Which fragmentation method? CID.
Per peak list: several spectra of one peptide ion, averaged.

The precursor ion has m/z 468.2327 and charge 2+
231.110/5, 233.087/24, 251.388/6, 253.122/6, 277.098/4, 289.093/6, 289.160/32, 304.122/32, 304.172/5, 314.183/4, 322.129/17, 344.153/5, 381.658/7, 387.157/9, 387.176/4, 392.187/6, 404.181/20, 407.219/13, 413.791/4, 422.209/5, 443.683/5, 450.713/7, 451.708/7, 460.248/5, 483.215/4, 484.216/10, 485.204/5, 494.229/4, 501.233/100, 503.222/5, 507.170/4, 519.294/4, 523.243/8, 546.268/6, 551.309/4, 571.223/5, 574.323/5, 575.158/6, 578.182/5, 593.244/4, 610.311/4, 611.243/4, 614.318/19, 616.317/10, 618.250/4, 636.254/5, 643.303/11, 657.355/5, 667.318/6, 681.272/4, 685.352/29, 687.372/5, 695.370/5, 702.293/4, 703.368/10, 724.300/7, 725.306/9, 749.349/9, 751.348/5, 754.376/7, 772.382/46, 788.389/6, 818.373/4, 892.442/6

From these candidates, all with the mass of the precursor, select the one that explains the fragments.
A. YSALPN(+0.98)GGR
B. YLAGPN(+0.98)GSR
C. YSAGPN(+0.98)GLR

Candidate A, YSALPN(+0.98)GGR. b and y ions matched: 7 for A, 1 for B and 5 for C.

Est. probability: 0.99
Ions assigned:
- y_5, 501.23
- y_8, 772.38
- y_3, 289.16
- b_3-18, 304.12
- y_7, 685.35
- b_2-18, 233.09
- y_4, 404.18
- y_6, 614.32
- b_3, 322.13
- y_5-17, 484.22
- y_4-17, 387.16
- y_8-18, 754.38